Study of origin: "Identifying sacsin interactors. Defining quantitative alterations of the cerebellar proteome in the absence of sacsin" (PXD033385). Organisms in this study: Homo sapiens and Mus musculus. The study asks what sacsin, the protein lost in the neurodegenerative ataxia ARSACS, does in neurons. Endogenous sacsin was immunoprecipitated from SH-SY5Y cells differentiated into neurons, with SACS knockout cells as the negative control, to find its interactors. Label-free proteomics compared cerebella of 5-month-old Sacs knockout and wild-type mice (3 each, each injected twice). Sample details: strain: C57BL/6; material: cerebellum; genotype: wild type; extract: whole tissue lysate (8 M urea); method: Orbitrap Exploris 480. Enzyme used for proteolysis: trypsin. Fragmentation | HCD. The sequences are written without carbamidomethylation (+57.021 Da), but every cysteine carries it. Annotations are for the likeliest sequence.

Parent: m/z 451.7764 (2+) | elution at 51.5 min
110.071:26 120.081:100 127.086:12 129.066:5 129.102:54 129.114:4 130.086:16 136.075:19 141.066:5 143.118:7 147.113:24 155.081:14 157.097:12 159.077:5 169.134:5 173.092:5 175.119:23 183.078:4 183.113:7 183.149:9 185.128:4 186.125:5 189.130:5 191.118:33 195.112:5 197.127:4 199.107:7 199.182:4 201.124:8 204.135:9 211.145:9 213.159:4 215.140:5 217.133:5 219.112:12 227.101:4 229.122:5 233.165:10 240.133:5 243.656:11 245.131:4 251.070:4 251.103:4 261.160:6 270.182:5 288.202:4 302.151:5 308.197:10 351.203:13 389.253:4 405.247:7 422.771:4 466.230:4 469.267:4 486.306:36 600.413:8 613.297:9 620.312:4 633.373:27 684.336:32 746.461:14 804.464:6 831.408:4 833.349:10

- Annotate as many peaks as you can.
  175.119 y(1)+ | 288.202 y(2)+ | 389.253 y(3)+ | 486.306 y(4)+ | 243.656 y(4)++ | 633.373 y(5)+ | 746.461 y(6)+ | 157.097 b(2)+ | 270.182 b(3)+ | 129.102 a(2)+ | 120.081 immonium F | 129.114 immonium R

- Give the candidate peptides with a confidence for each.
  GVIFPTLR
Certainty: near certain

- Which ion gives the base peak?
  The identity of the m/z 120.081 peak is immonium F: the immonium ion of phenylalanine.